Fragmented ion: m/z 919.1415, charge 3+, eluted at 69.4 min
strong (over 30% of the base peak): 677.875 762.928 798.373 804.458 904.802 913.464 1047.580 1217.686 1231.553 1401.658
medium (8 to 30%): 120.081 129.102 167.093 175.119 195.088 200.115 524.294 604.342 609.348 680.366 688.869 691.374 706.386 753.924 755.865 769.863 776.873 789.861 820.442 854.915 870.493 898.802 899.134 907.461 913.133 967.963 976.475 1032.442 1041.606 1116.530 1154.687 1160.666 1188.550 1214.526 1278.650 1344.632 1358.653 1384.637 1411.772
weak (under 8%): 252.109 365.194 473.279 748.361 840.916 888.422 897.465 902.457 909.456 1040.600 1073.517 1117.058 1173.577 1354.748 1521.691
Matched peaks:
- 175.119: y_1
- 604.342: y_5
- 691.374: y_6
- 804.458: y_7
- 1047.580: y_9
- 1160.666: y_10
- 1217.686: y_11
- 609.348: y_11²⁺
- 1354.748: y_12
- 677.875: y_12²⁺
- 1411.772: y_13
- 706.386: y_13²⁺
- 762.928: y_14²⁺
- 820.442: y_15²⁺
- 1173.577: y_21²⁺
- 1278.650: y_23²⁺
- 200.115: b_1
- 524.294: b_4
- 888.422: b_7
- 1116.530: b_9
- 1231.553: b_10
- 1344.632: b_11
- 1401.658: b_12
- 769.863: b_13²⁺
- 798.373: b_14²⁺
- 854.915: b_15²⁺
- 976.475: b_17²⁺
- 902.457: y_8-NH3
- 753.924: y_14-H2O²⁺
- 1214.526: b_10-NH3
- 1384.637: b_12-NH3
- 1521.691: b_13-NH3
- 789.861: b_14-NH3²⁺
- 967.963: b_17-NH3²⁺
- 913.133: parent-H2O³⁺
- 913.464: parent-NH3³⁺
- 167.093: internal GH-CO
- 195.088: internal GH
- 252.109: internal GHG
- 365.194: internal IGHG
- 120.081: imm(F)
Proposed peptide: (carb)-RPLNFGC(cam)LDDIGHGIKDLSTQLSR
Estimated confidence: 0.99
Mods: carbamylation on the N-terminus and carbamidomethylation on C7; Calculated monoisotopic mass: 2754.3871 Da; Bonds covered: 15 of 23; From protein: ABI gene family member 3 (ABI3, Q9P2A4); Organism: Homo sapiens; Observed mass: 2754.403 Da; Order not shown by the fragments: P2-L3, F5-C7, L8-D9, K16-D17, T20-S23

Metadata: The sample originates from Homo sapiens. The sample: clinical group: histologically normal; time: adult; material: natural killer cells; extract: basic reversed-phase peptide fractionation; method: basic reversed-phase fractionation, LTQ Orbitrap Elite; fraction: 13. Digestion protease: trypsin. Which fragmentation method? HCD.